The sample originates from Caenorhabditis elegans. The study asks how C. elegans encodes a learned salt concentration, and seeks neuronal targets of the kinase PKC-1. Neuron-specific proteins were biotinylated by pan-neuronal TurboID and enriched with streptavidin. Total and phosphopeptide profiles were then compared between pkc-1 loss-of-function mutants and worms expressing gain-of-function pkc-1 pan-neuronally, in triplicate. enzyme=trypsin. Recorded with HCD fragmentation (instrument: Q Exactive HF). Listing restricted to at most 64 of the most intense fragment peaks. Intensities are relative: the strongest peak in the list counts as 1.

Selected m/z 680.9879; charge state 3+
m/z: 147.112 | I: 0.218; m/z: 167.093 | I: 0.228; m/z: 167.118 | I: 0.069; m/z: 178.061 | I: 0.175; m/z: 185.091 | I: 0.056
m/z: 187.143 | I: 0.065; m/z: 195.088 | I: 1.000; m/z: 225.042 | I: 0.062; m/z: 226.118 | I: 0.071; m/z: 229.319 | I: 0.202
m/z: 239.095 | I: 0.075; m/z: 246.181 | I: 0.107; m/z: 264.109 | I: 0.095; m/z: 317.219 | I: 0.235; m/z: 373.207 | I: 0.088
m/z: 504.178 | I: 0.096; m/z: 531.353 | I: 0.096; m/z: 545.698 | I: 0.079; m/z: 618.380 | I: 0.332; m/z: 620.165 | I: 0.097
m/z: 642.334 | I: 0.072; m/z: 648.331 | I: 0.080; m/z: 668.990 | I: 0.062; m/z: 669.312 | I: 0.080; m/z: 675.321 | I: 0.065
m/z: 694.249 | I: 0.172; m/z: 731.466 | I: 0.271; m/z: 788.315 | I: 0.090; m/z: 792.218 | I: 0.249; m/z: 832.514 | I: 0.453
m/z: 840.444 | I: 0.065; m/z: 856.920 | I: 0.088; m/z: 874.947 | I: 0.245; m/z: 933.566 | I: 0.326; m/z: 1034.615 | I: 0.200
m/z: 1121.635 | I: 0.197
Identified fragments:
  147.112 y1 +K
  246.181 y2 +V
  317.219 y3 +A
  531.353 y5 +TI
  618.380 y6 +S
  731.466 y7 +L
  832.514 y8 +T
  933.566 y9 +T
  1034.615 y10 +T
  1121.635 y11 +S
  840.444 y16++
  195.088 b2 +GH
  620.165 b5 +S(ph)EE
  792.218 b7 +GD
  504.178 b9++ +KS
  874.947 y17-H3PO4++
  264.109 b3-H3PO4
  694.249 b7-H3PO4
  545.698 b10-H2O++
  167.093 a2
  648.331 p-H3PO4+++
  675.321 p-NH3+++
  373.207 internal STIA
Leading candidate: GHS(ph)EEGDKSTTTLSTIAVK
Confidence: almost certain
Elemental formula: C81H138N23O36P | Monoisotopic mass: 2039.9412 Da | Error: +0.3 ppm | Cleavages seen: 14 of 18 | Protein's organism: Caenorhabditis elegans | Precursor neutral mass: 2039.942 Da | Order not fixed by the main ion series: G1-H2, G6-D7, T15-I16